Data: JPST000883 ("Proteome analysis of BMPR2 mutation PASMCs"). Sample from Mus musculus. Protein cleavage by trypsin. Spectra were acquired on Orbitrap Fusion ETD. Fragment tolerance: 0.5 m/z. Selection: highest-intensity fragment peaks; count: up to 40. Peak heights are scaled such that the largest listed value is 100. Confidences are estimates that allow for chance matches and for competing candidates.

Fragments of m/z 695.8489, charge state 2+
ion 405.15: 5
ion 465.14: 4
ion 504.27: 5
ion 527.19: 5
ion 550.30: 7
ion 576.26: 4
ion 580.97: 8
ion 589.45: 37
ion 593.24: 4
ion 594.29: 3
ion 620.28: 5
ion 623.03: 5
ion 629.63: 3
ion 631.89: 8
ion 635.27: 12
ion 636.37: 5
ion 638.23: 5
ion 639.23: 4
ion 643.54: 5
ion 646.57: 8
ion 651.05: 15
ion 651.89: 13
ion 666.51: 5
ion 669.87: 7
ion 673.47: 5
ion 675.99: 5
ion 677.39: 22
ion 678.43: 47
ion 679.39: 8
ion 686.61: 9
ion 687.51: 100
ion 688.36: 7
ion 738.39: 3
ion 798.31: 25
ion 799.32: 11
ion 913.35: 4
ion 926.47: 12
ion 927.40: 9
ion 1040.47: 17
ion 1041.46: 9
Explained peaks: 405.15 y3+ +TER | 504.27 y4+ +V | 635.27 y5+ +M | 798.31 y6+ +Y | 926.47 y7+ +K | 1040.47 y8+ +N | 589.45 y9++ +H | 646.57 y10++ +N | 465.14 b4+ | 593.24 b5+ +K | 576.26 b5-NH3+ | 738.39 b6-H2O+ | 686.61 parent-H2O++ | 636.37 y5+ isotope | 799.32 y6+ isotope | 927.40 y7+ isotope | 1041.46 y8+ isotope
Matches:
#1 VNHNKYMVTER (prob. 99%)
Modified residues: none | Elemental formula: C59H95N19O18S | Calculated mass: 1389.6823 Da | Explained intensity: 38% | Bonds covered: 8 of 10 | Species: Mus musculus | Observed mass: 1389.683 Da | Order taken from the database: T9-R11